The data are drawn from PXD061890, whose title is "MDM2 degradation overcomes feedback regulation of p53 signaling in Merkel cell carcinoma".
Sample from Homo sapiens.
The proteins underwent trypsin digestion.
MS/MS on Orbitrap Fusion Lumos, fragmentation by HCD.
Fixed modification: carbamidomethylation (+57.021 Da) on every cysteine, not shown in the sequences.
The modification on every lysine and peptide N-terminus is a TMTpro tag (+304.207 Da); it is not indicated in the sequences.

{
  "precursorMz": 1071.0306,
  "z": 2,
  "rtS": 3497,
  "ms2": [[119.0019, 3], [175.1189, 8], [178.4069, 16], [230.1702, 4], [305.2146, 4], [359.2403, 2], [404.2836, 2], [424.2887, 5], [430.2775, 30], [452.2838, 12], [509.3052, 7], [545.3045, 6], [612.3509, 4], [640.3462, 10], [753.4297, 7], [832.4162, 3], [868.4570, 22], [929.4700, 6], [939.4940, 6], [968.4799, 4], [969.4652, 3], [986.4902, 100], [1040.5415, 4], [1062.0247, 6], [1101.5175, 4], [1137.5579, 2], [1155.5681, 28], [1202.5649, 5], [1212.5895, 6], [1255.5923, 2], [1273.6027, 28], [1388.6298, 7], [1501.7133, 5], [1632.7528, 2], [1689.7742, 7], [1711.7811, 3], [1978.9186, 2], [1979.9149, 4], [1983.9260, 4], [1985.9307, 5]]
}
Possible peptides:
  FGMLDATDGPGTEDAALR (confident)
PTMs: only the fixed ones
Theoretical neutral mass: 2140.0431 Da
Precursor error: +1.6 ppm
Share of listed intensity explained: 90%
Bonds covered: 14 of 17
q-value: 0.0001
Species: Homo sapiens
Order taken from the database: G11-E13, A16-L17
Peak labels: 986.4902: y10; 430.2775: y4; 1273.6027: y13; 1155.5681: b8; 868.4570: b5; 452.2838: b1; 640.3462: b3; 175.1189: y1; 753.4297: b4; 1689.7742: y17; 509.3052: b2; 1388.6298: y14; 1062.0247: precursor-H2O(2+); 939.4940: b6; 929.4700: y9; 545.3045: y5; 1212.5895: b9; 1202.5649: y12; 1501.7133: y15; 424.2887: a1; 1101.5175: y11; 1040.5415: b7; 305.2146: tag ion; 968.4799: y10-H2O; 612.3509: a3; 969.4652: y10-NH3; 832.4162: y8; 1711.7811: b14; 1137.5579: b8-H2O; 359.2403: y3; 1632.7528: y16; 1255.5923: y13-H2O